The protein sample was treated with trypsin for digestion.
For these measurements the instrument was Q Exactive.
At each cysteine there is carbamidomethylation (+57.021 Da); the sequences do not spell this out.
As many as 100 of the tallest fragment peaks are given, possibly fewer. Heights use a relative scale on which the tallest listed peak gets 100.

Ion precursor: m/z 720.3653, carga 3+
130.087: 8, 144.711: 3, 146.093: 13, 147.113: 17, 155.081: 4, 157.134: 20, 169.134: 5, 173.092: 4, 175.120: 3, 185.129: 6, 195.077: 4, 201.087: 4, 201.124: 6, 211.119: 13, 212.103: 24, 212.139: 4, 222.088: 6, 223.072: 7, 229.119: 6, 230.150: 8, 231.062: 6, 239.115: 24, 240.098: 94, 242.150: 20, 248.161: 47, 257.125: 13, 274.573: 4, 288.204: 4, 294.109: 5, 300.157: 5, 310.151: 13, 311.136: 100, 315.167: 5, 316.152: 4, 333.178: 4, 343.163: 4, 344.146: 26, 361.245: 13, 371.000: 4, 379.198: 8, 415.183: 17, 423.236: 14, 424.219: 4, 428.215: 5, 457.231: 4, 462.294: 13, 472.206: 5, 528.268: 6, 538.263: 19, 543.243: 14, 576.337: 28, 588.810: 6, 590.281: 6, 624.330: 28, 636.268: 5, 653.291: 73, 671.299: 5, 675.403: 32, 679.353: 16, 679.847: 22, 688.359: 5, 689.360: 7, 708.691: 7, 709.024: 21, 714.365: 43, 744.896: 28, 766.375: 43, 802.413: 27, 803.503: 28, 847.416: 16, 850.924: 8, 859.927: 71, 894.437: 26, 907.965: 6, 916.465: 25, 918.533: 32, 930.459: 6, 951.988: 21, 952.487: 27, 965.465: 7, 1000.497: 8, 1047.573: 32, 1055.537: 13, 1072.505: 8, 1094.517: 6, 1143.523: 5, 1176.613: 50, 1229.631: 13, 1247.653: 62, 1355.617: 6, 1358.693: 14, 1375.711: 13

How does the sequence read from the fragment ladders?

The precursor ion (m/z 720.3653, charge 3+) has a neutral mass of 2158.074 Da.

y ions in order from the C-terminus, measured from water plus a proton (19.018):
y1 147.113: +128.095 = K
y2 248.161: +101.048 = T
y3 361.245: +113.084 = L/I
y4 462.294: +101.049 = T
y5 576.337: +114.043 = N
y6 675.403: +99.066 = V
y7 803.503: +128.100 = K
y8 918.533: +115.030 = D
y9 1047.573: +129.040 = E
y10 1176.613: +129.040 = E
y11 1247.653: +71.040 = A
y12 1375.711: +128.058 = Q
End of the y ladder to MH+: 783.37 = unidentified residues

b ladder from the N-terminus, baseline proton = 1.007:
b2 257.125: +256.118 = a mass that would fit Q + Q
b ion 671.299: +414.174 = unidentified residues

Across the two ladders, b 671.299 to the complement of y 1375.711: 113.08 = L/I

Combined: {256.118}{414.174}LQAEEDKVNTLTK. These steps give only the mass of each gap. Each L may be isoleucine.

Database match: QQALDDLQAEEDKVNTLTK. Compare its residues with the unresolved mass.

256.118 Da is QQ, whose residues add up to 256.117.
414.174 Da is ALDD, whose residues add up to 414.175.
Whole peptide: calculated 2158.075 Da, measured 2158.074.

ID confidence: 0.99
Ions assigned: {"b3-NH3": 311.136, "b2-NH3": 240.098, "b6-H2O": 653.291, "y15^2": 859.927, "y11": 1247.653, "y10": 1176.613, "y2": 248.161, "b7-H2O": 766.375, "parent-H2O^3": 714.365, "y8": 918.533, "y6": 675.403, "y9": 1047.573, "y7": 803.503, "y13^2": 744.896, "y11^2": 624.330, "y5": 576.337, "y17^2 isotope": 952.487, "y14^2": 802.413, "b8-H2O": 894.437, "int LDD": 344.146, "y16^2": 916.465, "b2-H2O": 239.115, "y12-NH3^2": 679.847, "y17^2": 951.988, "int LQ": 242.150, "int AL-CO": 157.134, "b5-H2O": 538.263, "int ALDD": 415.183, "y1": 147.113, "y12-H2O^2": 679.353, "b4-H2O": 423.236, "y12-NH3": 1358.693, "y4": 462.294, "y12": 1375.711, "b3-H2O": 310.151, "y3": 361.245, "y11-H2O": 1229.631, "b2": 257.125, "y15-H2O^2": 850.924, "y1-NH3": 130.087, "y2-H2O": 230.150, "b9-H2O": 965.465, "int DD": 231.062, "y16-NH3^2": 907.965, "int AL": 185.129, "int LD": 229.119, "int LD-CO": 201.124, "y10^2": 588.810, "b10-H2O": 1094.517, "y12^2": 688.359, "int VNT": 315.167, "int DDLQ": 472.206, "int ALD": 300.157, "int QALD": 428.215, "b6": 671.299, "int LDDL": 457.231, "b4-NH3": 424.219, "int AE": 201.087, "int AE-CO": 173.092}